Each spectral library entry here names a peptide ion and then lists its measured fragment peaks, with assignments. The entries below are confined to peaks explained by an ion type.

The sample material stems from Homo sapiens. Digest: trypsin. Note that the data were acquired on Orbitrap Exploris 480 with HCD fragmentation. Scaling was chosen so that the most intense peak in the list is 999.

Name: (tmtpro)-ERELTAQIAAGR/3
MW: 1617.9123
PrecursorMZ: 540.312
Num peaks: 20
112.09 424 Imm-R-NH3
158.09 520 y1-NH3
175.12 999 y1
200.10 154 int. AAG
215.11 348 y2-NH3
286.15 201 y3-NH3
303.18 182 y3
305.21 479 tag ion
374.21 392 y4
434.26 253 b1
487.30 305 y5
566.82 644 b7^2
593.34 225 y11^2
615.36 225 y6
623.36 200 b8^2
686.39 389 y7
702.38 407 b3-NH3
787.44 421 y8
900.53 263 y9
1029.57 278 y10
How sure: near certain, 99%

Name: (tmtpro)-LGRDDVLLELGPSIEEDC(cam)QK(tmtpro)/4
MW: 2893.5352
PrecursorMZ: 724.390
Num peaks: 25
155.08 78 int. GP
157.10 86 int. PS-CO
167.08 141 int. PS-H2O
185.09 87 int. PS
224.10 181 int. GPS-H2O
242.11 79 int. GPS
243.13 100 int. LE
305.21 236 tag ion
390.30 83 a1
418.30 196 b1
431.24 158 b5^2
451.32 999 y1
537.32 199 b7^2
562.35 251 y2-NH3
579.38 312 y2
593.86 275 b8^2
658.38 912 b9^2
714.92 385 b10^2
739.41 158 y3
743.43 680 b11^2
826.47 350 b13-H2O^2
835.47 187 b13^2
854.43 124 y4
1315.75 156 b9
1485.86 88 b11
How sure: near certain, 99%

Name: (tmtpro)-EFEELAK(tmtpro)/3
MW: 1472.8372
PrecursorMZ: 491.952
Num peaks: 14
120.08 863 Imm-F
241.08 156 int. EE-H2O
259.09 104 int. EE
305.21 608 tag ion
406.26 75 a1
434.26 579 b1
451.32 999 y1
522.36 764 y2
581.32 414 b2
635.44 90 y3
682.37 118 a3
710.37 508 b3
811.41 172 a4
839.41 512 b4
How sure: near certain, 99%

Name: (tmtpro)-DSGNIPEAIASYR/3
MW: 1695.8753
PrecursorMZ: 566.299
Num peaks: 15
136.08 177 Imm-Y
175.12 217 y1
298.14 231 int. PEA
305.21 519 tag ion
420.24 149 b1
496.25 170 y4
564.29 277 b3
609.34 146 y5
650.34 321 a4
678.34 999 b4
680.37 335 y6
763.43 100 a5
791.42 124 b5
809.42 282 y7
906.47 508 y8
How sure: near certain, 99%